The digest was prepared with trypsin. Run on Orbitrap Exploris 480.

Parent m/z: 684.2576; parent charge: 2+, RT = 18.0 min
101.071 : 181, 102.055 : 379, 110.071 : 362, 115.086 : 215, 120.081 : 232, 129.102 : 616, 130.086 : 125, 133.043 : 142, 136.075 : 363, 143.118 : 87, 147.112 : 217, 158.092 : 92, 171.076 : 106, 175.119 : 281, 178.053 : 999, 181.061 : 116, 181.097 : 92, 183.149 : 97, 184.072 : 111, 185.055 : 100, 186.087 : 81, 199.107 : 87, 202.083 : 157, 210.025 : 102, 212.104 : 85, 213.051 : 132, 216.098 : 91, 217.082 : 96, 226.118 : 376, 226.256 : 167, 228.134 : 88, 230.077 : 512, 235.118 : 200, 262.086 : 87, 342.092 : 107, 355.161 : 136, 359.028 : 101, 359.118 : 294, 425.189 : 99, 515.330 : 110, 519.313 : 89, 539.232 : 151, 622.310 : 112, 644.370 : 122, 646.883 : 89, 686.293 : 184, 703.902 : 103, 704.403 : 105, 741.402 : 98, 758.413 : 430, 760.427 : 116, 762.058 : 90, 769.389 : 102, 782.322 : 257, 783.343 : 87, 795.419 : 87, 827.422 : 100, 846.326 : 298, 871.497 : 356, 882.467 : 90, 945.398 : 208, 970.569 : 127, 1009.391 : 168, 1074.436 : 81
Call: NDEYC[+57.0215]FNMM[+15.9949]K - tentative / NDEYC[+57.0215]FNM[+15.9949]MK - tentative
Same sequence; the site is what is uncertain.
Precursor neutral mass: 1366.501 Da
Marked peaks, assuming the first: y1 147.112; y3 425.189; y4 539.232; y5 686.293; y6 846.326; y7 1009.391; b2 230.077; b3 359.118; y1-18 129.102; y1-17 130.086; y7-64 945.398; y8-64 1074.436; b2-17 213.051; b3-17 342.092; a2 202.083; immonium E 102.055; immonium F 120.081; immonium C(cam) 133.043; immonium Y 136.075